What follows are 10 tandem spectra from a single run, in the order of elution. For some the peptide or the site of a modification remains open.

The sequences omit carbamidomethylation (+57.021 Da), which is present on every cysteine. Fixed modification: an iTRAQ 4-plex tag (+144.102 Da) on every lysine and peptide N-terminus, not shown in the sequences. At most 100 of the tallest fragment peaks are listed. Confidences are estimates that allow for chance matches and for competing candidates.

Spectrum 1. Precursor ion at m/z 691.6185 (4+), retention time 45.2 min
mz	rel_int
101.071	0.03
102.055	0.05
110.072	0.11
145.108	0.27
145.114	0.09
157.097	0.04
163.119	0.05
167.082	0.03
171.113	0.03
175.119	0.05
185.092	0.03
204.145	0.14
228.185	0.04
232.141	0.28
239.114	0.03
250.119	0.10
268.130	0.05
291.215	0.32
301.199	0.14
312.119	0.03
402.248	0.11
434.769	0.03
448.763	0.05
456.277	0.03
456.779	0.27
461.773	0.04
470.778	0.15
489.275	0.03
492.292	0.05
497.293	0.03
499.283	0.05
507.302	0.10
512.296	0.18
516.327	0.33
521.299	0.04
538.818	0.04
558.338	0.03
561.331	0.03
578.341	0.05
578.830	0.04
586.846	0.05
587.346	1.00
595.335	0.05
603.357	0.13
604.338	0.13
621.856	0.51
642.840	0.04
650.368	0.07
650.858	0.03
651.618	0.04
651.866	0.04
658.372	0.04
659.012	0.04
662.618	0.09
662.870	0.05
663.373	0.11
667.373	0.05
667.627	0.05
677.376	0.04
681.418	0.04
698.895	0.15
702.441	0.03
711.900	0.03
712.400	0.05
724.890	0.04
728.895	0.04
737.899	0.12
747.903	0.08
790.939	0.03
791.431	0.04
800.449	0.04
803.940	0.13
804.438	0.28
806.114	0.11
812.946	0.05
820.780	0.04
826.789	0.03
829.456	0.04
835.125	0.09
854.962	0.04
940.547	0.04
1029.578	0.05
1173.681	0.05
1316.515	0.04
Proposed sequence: SPTKTHTPSPTS(ph)PKSNSPQK, probability 0.45 or SPTKTHTPS(ph)PTSPKSNSPQK, probability 0.40 or SPTKTHT(ph)PSPTSPKSNSPQK, probability 0.15
Positional isomers that this scan does not fully resolve.
Interpreted peaks for the first candidate: {"291.22": "y(1)", "516.33": "y(3)", "603.36": "y(4)", "804.44": "y(6)", "538.82": "y(7)^2+", "1173.68": "y(8)", "587.35": "y(8)^2+", "232.14": "b(1)", "702.44": "b(4)", "402.25": "b(5)^2+", "940.55": "b(6)", "470.78": "b(6)^2+", "521.30": "b(7)^2+", "712.40": "b(11)^2+", "578.34": "y(8)-18^2+", "578.83": "y(8)-17^2+", "621.86": "y(9)-98^2+", "812.95": "y(13)-98^2+", "461.77": "b(6)-18^2+", "512.30": "b(7)-18^2+", "604.34": "b(9)-18^2+", "204.15": "a(1)", "301.20": "a(2)", "157.10": "PS-28 internal", "167.08": "PS-18 internal", "185.09": "PS internal", "239.11": "TH internal", "101.07": "immonium Q", "110.07": "immonium H", "145.11": "whole tag"}

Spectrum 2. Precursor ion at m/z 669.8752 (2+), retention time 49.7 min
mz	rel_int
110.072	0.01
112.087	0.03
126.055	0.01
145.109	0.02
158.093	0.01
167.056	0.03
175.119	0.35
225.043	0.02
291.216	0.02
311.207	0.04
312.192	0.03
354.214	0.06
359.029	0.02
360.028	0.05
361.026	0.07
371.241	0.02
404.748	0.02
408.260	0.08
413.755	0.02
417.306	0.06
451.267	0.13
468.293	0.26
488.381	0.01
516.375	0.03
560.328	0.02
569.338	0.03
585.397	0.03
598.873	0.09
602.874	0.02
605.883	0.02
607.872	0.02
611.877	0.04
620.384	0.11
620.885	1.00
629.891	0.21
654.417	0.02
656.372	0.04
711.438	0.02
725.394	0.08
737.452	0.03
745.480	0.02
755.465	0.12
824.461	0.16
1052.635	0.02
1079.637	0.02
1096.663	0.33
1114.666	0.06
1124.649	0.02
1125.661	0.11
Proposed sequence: KVS(ph)STPPVR, probability 0.98
Calculated monoisotopic mass: 1337.7312 Da
Order taken from the database: P7-V8
Interpreted peaks: {"175.12": "y(1)", "371.24": "y(3)", "468.29": "y(4)", "569.34": "y(5)", "656.37": "y(6)", "417.31": "b(1)", "516.38": "b(2)", "158.09": "y(1)-17", "354.21": "y(3)-17", "451.27": "y(4)-17", "725.39": "y(7)-98", "824.46": "y(8)-98", "585.40": "b(3)-98", "488.38": "a(2)", "620.89": "precursor-98^2+", "112.09": "immonium R-17", "145.11": "whole tag"}

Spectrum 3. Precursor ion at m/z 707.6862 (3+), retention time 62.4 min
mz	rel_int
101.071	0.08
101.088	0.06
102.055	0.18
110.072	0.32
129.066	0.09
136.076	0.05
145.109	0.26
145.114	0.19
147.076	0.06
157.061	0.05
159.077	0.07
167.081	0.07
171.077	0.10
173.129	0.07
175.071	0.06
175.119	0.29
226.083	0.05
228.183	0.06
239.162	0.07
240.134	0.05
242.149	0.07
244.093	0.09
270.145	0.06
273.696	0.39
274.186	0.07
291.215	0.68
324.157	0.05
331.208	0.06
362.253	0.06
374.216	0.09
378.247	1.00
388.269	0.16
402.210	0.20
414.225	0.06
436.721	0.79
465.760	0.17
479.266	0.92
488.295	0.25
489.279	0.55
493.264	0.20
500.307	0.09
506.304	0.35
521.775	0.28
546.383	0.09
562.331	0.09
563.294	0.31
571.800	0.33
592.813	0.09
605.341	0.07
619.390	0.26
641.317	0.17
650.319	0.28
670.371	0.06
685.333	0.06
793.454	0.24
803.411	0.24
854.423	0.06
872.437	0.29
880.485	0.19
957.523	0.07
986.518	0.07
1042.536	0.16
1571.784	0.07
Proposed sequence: RAQSTDS(ph)LGTSSSLQSK, probability 0.99
Calculated monoisotopic mass: 2120.0354 Da
Order taken from the database: R1-Q3, S4-D6, S7-T10
Interpreted peaks: {"291.22": "y(1)", "378.25": "y(2)", "506.30": "y(3)", "619.39": "y(4)", "793.45": "y(6)", "880.49": "y(7)", "500.31": "b(3)", "803.41": "b(6)", "402.21": "b(6)^2+", "274.19": "y(1)-17", "488.30": "y(3)-18", "489.28": "y(3)-17", "670.37": "b(5)-18", "872.44": "b(7)-98", "436.72": "b(7)-98^2+", "493.26": "b(8)-98^2+", "1042.54": "b(9)-98", "521.78": "b(9)-98^2+", "147.08": "SS-28 internal", "157.06": "SS-18 internal", "159.08": "GT internal", "175.07": "SS internal", "242.15": "LQ internal", "101.07": "immonium Q", "145.11": "whole tag"}

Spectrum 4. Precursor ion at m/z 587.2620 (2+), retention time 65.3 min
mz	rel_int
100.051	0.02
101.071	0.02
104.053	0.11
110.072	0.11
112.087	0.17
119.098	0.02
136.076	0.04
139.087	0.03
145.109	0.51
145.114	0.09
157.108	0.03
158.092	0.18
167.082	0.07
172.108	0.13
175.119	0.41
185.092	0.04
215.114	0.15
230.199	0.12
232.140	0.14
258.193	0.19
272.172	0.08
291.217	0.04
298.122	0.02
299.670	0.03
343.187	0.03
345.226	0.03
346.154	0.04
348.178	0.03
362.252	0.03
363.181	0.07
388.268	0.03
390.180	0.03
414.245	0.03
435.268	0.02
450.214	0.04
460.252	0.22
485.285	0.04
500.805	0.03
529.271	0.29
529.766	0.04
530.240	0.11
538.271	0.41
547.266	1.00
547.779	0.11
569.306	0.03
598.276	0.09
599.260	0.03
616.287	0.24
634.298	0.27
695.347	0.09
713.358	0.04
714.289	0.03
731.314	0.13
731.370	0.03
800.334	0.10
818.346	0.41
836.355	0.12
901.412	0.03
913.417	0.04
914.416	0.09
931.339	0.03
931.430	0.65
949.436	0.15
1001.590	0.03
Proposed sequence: LSDS(ph)PSMGR, probability 0.99
Calculated monoisotopic mass: 1172.5019 Da
Order taken from the database: none
Interpreted peaks: {"175.12": "y(1)", "232.14": "y(2)", "363.18": "y(3)", "450.21": "y(4)", "547.27": "y(5)", "258.19": "b(1)", "345.23": "b(2)", "460.25": "b(3)", "157.11": "y(1)-18", "158.09": "y(1)-17", "215.11": "y(2)-17", "346.15": "y(3)-17", "530.24": "y(5)-17", "616.29": "y(6)-98", "731.31": "y(7)-98", "818.35": "y(8)-98", "529.27": "b(4)-98", "713.36": "b(6)-98", "230.20": "a(1)", "538.27": "precursor-98^2+", "167.08": "PS-18 internal", "185.09": "PS internal", "104.05": "immonium M", "112.09": "immonium R-17", "145.11": "whole tag"}

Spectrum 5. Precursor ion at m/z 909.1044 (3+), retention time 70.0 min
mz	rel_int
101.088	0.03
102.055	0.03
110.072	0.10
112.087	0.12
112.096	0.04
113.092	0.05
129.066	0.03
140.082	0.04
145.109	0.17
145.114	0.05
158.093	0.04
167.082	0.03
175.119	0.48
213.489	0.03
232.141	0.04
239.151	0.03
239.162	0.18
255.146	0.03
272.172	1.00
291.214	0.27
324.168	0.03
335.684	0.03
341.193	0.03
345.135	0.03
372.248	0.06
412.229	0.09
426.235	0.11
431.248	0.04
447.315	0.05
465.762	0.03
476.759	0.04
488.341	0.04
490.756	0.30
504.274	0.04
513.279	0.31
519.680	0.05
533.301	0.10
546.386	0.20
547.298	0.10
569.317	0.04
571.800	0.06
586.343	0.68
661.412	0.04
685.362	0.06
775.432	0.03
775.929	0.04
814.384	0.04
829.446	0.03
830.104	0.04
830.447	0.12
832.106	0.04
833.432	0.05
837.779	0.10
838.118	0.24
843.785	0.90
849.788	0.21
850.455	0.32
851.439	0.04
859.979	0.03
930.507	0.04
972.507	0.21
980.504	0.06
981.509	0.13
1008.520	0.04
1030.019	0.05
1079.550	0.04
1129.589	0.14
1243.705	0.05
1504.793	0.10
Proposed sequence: ARVDHGAEIITQS(ph)PSRSSVAS(ph)PR, probability 0.85 or ARVDHGAEIIT(ph)QSPSRSSVAS(ph)PR, probability 0.05
Positional isomers that this scan does not fully resolve.
Calculated monoisotopic mass: 2724.2868 Da
Order taken from the database: A1-R2, V3-D4, H5-A7, I10-S21
Interpreted peaks for the first candidate: {"175.12": "y(1)", "272.17": "y(2)", "372.25": "b(2)", "586.34": "b(4)", "426.24": "b(7)^2+", "980.50": "b(8)", "490.76": "b(8)^2+", "547.30": "b(9)^2+", "158.09": "y(1)-17", "255.15": "y(2)-17", "341.19": "y(3)-98", "412.23": "y(4)-98", "685.36": "y(7)-98", "513.28": "y(10)-98^2+", "569.32": "b(4)-17", "1504.79": "b(13)-98", "129.07": "GA internal", "102.06": "immonium E", "110.07": "immonium H", "112.09": "immonium R-17", "145.11": "whole tag"}

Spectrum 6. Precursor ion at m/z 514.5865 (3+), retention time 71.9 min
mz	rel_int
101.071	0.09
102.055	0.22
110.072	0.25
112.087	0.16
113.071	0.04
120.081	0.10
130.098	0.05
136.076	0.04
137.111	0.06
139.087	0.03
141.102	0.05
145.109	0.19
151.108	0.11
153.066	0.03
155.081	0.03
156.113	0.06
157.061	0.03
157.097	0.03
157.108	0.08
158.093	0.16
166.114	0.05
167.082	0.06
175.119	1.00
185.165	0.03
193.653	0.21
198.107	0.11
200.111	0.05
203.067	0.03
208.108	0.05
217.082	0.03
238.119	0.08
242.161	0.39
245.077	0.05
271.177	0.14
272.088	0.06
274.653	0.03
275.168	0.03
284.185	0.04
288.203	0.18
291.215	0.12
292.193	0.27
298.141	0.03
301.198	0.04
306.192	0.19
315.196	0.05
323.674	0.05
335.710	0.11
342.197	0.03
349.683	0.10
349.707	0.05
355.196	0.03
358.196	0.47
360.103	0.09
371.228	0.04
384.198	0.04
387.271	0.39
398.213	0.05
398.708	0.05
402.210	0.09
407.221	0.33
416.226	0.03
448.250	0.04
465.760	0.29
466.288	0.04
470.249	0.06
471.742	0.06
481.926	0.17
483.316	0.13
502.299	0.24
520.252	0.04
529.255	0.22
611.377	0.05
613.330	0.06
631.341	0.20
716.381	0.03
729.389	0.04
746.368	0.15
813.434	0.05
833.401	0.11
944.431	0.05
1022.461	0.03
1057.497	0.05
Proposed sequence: RLS(ph)QSDEDVIR, probability 0.99
Calculated monoisotopic mass: 1540.7368 Da
Order taken from the database: L2-Q4
Interpreted peaks: {"175.12": "y(1)", "288.20": "y(2)", "387.27": "y(3)", "502.30": "y(4)", "631.34": "y(5)", "746.37": "y(6)", "833.40": "y(7)", "151.11": "b(1)^2+", "157.11": "y(1)-18", "158.09": "y(1)-17", "271.18": "y(2)-17", "613.33": "y(5)-18", "944.43": "y(8)-17", "483.32": "b(3)-98", "242.16": "b(3)-98^2+", "611.38": "b(4)-98", "306.19": "b(4)-98^2+", "349.71": "b(5)-98^2+", "813.43": "b(6)-98", "407.22": "b(6)-98^2+", "471.74": "b(7)-98^2+", "1057.50": "b(8)-98", "529.26": "b(8)-98^2+", "481.93": "precursor-98^3+", "203.07": "SD internal", "217.08": "DE-28 internal", "245.08": "DE internal", "360.10": "DED internal", "101.07": "immonium Q", "102.06": "immonium E", "112.09": "immonium R-17", "145.11": "whole tag"}

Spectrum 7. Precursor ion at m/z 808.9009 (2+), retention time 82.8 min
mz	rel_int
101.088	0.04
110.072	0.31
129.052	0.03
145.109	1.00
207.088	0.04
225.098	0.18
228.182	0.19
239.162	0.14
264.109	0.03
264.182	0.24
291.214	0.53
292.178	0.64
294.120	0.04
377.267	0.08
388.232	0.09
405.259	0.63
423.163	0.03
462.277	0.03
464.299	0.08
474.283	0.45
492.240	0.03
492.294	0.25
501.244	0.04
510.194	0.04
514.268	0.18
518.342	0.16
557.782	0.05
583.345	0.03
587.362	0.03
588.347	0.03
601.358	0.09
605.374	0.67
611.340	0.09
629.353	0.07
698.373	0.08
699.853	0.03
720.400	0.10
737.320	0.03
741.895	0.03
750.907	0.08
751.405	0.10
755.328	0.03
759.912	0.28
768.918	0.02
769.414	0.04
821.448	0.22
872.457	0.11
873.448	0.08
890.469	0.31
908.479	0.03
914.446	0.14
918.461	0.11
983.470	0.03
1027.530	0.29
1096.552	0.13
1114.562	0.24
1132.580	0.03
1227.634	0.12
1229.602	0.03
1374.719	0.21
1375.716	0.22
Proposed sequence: FLSHS(ph)TDSLNK, probability 0.99
Calculated monoisotopic mass: 1615.7851 Da
Order taken from the database: L9-N10
Interpreted peaks: {"291.21": "y(1)", "518.34": "y(3)", "605.37": "y(4)", "720.40": "y(5)", "821.45": "y(6)", "292.18": "b(1)", "405.26": "b(2)", "492.29": "b(3)", "629.35": "b(4)", "388.23": "y(2)-17", "587.36": "y(4)-18", "588.35": "y(4)-17", "890.47": "y(7)-98", "1027.53": "y(8)-98", "514.27": "y(8)-98^2+", "1227.63": "y(10)-98", "474.28": "b(3)-18", "611.34": "b(4)-18", "698.37": "b(5)-98", "914.45": "b(7)-98", "501.24": "b(8)-98^2+", "1114.56": "b(9)-98", "557.78": "b(9)-98^2+", "264.18": "a(1)", "377.27": "a(2)", "464.30": "a(3)", "601.36": "a(4)", "759.91": "precursor-98^2+", "207.09": "SH-18 internal", "225.10": "SH internal", "110.07": "immonium H", "145.11": "whole tag"}

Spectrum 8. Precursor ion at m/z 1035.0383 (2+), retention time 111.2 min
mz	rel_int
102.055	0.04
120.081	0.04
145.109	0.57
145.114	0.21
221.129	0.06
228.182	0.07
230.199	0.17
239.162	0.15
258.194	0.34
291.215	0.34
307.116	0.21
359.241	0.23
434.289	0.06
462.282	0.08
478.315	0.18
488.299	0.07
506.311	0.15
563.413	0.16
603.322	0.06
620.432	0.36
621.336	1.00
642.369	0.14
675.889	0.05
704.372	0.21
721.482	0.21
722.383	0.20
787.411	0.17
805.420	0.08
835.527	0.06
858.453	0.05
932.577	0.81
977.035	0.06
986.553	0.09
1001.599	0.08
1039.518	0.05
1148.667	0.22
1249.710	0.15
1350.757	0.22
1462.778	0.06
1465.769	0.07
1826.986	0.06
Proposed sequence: LTFDTTFS(ph)PNTGKK, probability 0.98
Calculated monoisotopic mass: 2068.0607 Da
Order taken from the database: T6-S8
Interpreted peaks: {"291.22": "y(1)", "563.41": "y(2)", "620.43": "y(3)", "721.48": "y(4)", "835.53": "y(5)", "932.58": "y(6)", "258.19": "b(1)", "359.24": "b(2)", "506.31": "b(3)", "621.34": "b(4)", "722.38": "b(5)", "1001.60": "y(7)-98", "1148.67": "y(8)-98", "1249.71": "y(9)-98", "1350.76": "y(10)-98", "675.89": "y(10)-98^2+", "488.30": "b(3)-18", "603.32": "b(4)-18", "704.37": "b(5)-18", "805.42": "b(6)-18", "1039.52": "b(8)-98", "230.20": "a(1)", "478.32": "a(3)", "642.37": "PNTGK internal", "120.08": "immonium F", "145.11": "whole tag"}

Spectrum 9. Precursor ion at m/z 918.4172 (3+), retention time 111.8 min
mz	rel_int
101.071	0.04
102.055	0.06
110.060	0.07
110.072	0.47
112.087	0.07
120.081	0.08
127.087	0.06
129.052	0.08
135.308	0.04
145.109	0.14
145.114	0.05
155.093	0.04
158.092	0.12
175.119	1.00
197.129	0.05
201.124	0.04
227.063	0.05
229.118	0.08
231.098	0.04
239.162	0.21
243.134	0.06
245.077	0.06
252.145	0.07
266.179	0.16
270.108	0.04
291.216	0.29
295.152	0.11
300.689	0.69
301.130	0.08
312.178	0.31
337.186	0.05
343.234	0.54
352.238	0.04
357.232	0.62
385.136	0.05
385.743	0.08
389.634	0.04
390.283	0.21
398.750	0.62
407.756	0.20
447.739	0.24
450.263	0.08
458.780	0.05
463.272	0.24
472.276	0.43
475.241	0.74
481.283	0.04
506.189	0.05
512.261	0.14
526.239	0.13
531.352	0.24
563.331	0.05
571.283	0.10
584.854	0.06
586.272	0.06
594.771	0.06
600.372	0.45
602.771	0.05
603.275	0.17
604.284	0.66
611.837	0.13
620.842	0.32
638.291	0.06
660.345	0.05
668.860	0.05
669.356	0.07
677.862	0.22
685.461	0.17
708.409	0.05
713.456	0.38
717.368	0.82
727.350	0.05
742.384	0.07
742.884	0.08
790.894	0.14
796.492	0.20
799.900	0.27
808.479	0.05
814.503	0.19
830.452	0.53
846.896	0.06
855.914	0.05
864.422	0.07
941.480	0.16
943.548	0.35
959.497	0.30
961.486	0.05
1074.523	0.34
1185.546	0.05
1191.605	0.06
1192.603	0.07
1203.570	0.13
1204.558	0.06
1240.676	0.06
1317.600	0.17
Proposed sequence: KNS(ph)ITEIS(ph)DNEDELLEYHR, probability 0.98
Calculated monoisotopic mass: 2752.2238 Da
Order taken from the database: K1-N2, S3-D9
Interpreted peaks: {"175.12": "y(1)", "312.18": "y(2)", "475.24": "y(3)", "604.28": "y(4)", "717.37": "y(5)", "830.45": "y(6)", "959.50": "y(7)", "1074.52": "y(8)", "1203.57": "y(9)", "1317.60": "y(10)", "531.35": "b(2)", "266.18": "b(2)^2+", "158.09": "y(1)-17", "295.15": "y(2)-17", "586.27": "y(4)-18", "941.48": "y(7)-18", "1185.55": "y(9)-18", "600.37": "b(3)-98", "300.69": "b(3)-98^2+", "713.46": "b(4)-98", "357.23": "b(4)-98^2+", "814.50": "b(5)-98", "407.76": "b(5)-98^2+", "447.74": "b(5)-18^2+", "943.55": "b(6)-98", "472.28": "b(6)-98^2+", "512.26": "b(6)-18^2+", "231.10": "TE internal", "243.13": "EI internal", "245.08": "ED internal", "301.13": "YH internal", "102.06": "immonium E", "110.07": "immonium H", "112.09": "immonium R-17", "145.11": "whole tag"}

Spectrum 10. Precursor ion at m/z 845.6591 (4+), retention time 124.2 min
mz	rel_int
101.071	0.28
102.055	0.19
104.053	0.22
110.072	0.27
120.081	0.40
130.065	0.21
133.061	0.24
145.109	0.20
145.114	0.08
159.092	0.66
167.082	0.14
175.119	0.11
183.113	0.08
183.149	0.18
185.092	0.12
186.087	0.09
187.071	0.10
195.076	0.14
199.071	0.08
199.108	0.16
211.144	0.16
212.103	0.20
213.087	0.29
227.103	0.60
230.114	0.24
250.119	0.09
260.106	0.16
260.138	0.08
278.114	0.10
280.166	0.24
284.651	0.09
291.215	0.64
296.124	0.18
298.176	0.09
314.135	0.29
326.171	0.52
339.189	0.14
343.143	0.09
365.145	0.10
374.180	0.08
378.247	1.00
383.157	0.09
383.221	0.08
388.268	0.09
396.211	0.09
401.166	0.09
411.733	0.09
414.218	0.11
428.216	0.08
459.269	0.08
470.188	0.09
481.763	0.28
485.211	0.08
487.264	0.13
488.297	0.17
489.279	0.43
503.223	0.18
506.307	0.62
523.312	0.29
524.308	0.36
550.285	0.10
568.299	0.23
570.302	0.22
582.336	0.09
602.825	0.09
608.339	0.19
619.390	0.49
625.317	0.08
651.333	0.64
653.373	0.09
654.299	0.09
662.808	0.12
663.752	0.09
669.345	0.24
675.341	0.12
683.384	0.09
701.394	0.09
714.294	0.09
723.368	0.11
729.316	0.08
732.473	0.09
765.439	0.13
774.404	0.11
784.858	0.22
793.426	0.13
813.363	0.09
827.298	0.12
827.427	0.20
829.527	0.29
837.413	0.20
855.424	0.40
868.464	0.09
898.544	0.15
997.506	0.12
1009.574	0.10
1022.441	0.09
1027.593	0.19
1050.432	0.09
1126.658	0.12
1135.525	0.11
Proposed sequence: GHTQTWPDTSSPEVMQTQVES(ph)PLLQSK, probability 0.95
Calculated monoisotopic mass: 3378.6047 Da
Order taken from the database: G1-H2, T3-Q4, P7-E13, V14-S21
Interpreted peaks: {"291.22": "y(1)", "378.25": "y(2)", "506.31": "y(3)", "619.39": "y(4)", "732.47": "y(5)", "829.53": "y(6)", "339.19": "b(2)", "568.30": "b(4)", "284.65": "b(4)^2+", "669.35": "b(5)", "855.42": "b(6)", "428.22": "b(6)^2+", "784.86": "b(13)^2+", "488.30": "y(3)-18", "489.28": "y(3)-17", "898.54": "y(7)-98", "1027.59": "y(8)-98", "1126.66": "y(9)-98", "550.29": "b(4)-18", "651.33": "b(5)-18", "326.17": "b(5)-18^2+", "837.41": "b(6)-18", "662.81": "b(11)-18^2+", "827.43": "a(6)", "167.08": "SP-18 internal", "183.15": "PL-28 internal", "185.09": "SP internal", "199.11": "PE-28 internal", "211.14": "PL internal", "212.10": "TQ-18 internal", "213.09": "PD internal", "227.10": "PE internal", "230.11": "TQ internal", "260.11": "MQ internal", "296.12": "PDT-18 internal", "314.14": "PDT internal", "401.17": "PDTS internal", "101.07": "immonium Q", "102.06": "immonium E", "104.05": "immonium M", "110.07": "immonium H", "159.09": "immonium W", "145.11": "whole tag"}

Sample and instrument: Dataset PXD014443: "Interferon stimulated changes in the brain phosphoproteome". The sample originates from Mus musculus. The study asks how type I interferon (IFN-α) changes protein phosphorylation in the brain. Primary mouse microglia and astrocytes were treated with IFN-α for 0, 5, 15 and 30 min, and cerebella of transgenic GIFN39 mice with brain-targeted IFN-α production were compared with wild-type mice. Conditions were multiplexed with isobaric labels, and peptides were split into phospho-enriched and non-phosphorylated populations with HILIC fractionation. Digestion was done with trypsin. The peptides were measured on Q Exactive.